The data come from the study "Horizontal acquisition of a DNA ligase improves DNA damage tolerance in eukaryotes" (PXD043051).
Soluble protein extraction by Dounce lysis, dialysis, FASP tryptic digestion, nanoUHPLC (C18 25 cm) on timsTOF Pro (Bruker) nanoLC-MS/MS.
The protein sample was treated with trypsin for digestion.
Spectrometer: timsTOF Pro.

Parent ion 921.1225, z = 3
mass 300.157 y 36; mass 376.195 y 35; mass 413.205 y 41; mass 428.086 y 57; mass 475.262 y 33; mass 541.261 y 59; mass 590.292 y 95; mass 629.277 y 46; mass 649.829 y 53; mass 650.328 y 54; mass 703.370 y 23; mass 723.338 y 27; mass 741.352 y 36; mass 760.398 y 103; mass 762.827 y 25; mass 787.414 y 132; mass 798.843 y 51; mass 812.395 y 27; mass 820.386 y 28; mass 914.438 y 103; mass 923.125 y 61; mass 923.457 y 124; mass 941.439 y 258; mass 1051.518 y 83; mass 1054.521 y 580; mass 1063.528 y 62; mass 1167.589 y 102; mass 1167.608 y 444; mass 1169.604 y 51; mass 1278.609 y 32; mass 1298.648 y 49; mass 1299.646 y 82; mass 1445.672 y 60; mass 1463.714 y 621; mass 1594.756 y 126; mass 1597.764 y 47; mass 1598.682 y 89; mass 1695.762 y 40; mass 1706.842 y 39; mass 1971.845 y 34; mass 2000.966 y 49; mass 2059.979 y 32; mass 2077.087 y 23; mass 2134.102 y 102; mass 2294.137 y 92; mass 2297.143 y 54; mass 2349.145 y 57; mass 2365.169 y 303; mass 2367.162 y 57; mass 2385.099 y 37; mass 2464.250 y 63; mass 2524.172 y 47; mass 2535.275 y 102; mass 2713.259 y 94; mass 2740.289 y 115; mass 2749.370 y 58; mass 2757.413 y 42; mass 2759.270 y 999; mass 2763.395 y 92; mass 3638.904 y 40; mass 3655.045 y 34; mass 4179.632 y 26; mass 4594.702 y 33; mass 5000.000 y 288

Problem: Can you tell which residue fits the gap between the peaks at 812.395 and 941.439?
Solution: The spacing of 129.044 matches glutamate (E), whose residue mass is 129.043.

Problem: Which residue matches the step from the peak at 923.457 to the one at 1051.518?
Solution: The gap is 128.061, which matches glutamine (Q), residue mass 128.059.

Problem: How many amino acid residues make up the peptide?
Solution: Peptide length = 24 residues.

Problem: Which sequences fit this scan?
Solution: HYLPETAEILMPSDIQYGIDVSNR, very strong, 99%

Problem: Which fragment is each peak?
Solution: y3 (376.195), internal-PSDI (413.205), y4 (475.262), internal-PSDIQ (541.261), y5 (590.292), b11²⁺ (649.829), b11²⁺+i (650.328), y6 (703.370), b6 (741.352), y7 (760.398), b7 (812.395), y8 (923.457), b8 (941.439), y9 (1051.518), b9 (1054.521), b10 (1167.608), b11 (1298.648), y13 (1463.714), y14 (1594.756), b14 (1597.764)

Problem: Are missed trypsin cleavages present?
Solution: Missed cleavages: none.